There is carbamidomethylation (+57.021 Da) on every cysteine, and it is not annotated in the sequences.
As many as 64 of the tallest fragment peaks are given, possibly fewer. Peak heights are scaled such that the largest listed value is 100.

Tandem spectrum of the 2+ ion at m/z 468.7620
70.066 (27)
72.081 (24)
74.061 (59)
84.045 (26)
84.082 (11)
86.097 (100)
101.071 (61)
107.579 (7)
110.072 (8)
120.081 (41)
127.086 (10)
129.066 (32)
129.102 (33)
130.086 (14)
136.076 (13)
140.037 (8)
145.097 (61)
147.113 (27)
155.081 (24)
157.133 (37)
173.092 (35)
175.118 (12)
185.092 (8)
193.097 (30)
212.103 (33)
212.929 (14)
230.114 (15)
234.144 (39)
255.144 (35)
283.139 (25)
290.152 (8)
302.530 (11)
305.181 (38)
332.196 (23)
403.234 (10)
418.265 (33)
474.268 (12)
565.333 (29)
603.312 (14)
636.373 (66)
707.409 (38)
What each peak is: {"147.113": "y1", "234.144": "y2", "305.181": "y3", "418.265": "y4", "565.333": "y5", "636.373": "y6", "707.409": "y7", "129.066": "b2", "230.114": "b3", "129.102": "y1-H2O", "130.086": "y1-NH3", "212.103": "b3-H2O", "283.139": "b4-H2O", "101.071": "a2", "145.097": "internal-AT-CO", "155.081": "internal-AT-H2O", "173.092": "internal-AT", "290.152": "internal-AAF", "332.196": "internal-AFL", "403.234": "internal-AAFL", "74.061": "immonium T", "84.082": "immonium K-NH3", "86.097": "immonium L/I", "120.081": "immonium F"}
Matches:
1. GATAAFLASK - 99%
Modifications: none | Molecular formula: C42H69N11O13 | Calculated mass: 935.5076 Da | Bonds covered: 8 of 9 | Measured neutral mass: 935.509 Da | Order taken from the database: G1-A2

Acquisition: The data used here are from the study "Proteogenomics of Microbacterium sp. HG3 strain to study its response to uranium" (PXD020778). The origin of the sample is Microbacterium sp. Experimental condition: strain: HG3. Digest: trypsin. Recorded on Q Exactive HF.